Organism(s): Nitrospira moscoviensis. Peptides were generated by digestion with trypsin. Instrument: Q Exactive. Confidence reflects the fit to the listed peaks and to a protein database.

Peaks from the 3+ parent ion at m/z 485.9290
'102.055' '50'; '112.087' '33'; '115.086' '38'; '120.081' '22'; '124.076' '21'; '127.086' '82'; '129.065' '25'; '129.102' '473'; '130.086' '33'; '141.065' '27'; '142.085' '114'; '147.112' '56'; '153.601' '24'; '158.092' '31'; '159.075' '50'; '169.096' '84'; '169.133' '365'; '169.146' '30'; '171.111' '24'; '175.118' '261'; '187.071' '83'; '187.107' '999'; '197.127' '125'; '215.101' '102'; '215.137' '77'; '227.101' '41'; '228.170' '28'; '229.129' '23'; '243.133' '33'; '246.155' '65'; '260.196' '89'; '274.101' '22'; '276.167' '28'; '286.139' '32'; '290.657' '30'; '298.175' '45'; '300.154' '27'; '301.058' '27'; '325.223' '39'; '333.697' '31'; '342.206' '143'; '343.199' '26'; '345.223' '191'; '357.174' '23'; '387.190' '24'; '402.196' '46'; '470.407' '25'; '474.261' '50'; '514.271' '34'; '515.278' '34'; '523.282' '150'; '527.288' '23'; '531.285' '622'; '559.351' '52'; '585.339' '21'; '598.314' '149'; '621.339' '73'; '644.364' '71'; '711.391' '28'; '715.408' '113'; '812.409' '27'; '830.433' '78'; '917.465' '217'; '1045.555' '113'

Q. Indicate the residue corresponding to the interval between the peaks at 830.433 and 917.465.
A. That is a gap of 87.032, so it matches serine (S) (residue mass 87.032).

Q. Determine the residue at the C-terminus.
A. Arginine, symbol R.

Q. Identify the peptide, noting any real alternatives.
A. DVPVKSDAIGEVAR (confident)

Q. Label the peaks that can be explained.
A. 175.118 [y1], 246.155 [y2], 345.223 [y3], 474.261 [y4], 531.285 [y5], 644.364 [y6], 715.408 [y7], 830.433 [y8], 917.465 [y9], 1045.555 [y10], 523.282 [y10^2], 621.339 [y12^2], 215.101 [b2], 812.409 [b8], 158.092 [y1-NH3], 229.129 [y2-NH3], 514.271 [y10-H2O^2], 187.107 [a2], 159.075 [int DA-CO], 169.133 [int VP-CO], 171.111 [int IG], 187.071 [int DA], 197.127 [int VP], 228.170 [int VK], 274.101 [int SDA], 286.139 [int GEV], 300.154 [int DAI], 325.223 [int PVK], 357.174 [int DAIG], 402.196 [int KSDA], 598.314 [int PVKSDA], 102.055 [imm E], 112.087 [imm R-NH3]

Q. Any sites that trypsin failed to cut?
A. 1, namely after K5.